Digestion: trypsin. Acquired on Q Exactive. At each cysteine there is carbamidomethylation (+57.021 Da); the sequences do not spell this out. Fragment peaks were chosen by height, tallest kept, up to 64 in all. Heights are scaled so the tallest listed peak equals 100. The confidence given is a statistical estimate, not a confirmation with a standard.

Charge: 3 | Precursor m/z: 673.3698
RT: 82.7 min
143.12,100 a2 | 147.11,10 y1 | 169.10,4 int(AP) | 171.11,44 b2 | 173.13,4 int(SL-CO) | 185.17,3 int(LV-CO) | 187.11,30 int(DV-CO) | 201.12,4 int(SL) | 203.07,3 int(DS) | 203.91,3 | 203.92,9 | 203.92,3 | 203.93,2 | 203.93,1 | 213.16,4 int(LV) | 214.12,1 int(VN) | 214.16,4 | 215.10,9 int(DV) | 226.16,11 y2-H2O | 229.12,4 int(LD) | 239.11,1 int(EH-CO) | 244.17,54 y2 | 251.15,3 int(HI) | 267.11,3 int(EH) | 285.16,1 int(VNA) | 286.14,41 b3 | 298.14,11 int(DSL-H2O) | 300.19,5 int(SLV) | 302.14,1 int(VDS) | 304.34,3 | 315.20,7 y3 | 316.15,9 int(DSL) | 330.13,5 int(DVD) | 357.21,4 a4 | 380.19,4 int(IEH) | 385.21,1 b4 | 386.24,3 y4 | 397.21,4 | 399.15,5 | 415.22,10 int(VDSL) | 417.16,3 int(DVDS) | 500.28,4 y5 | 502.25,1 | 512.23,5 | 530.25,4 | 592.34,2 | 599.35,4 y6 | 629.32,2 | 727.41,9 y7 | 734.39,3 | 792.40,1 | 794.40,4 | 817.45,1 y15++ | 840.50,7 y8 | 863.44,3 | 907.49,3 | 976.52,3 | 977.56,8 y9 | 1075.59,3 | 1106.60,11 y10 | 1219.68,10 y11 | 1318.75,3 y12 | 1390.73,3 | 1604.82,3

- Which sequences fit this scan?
  GLDVDSLVIEHIQVNAAPK (99%)

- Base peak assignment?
  The peak at m/z 143.12 is a2: the first 2 residues (GL), charge 1+, minus CO.

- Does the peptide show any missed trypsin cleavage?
  It has none.

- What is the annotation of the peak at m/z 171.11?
  The ion observed at m/z 171.11 is b2. It represents the first 2 residues (GL), charge 1+.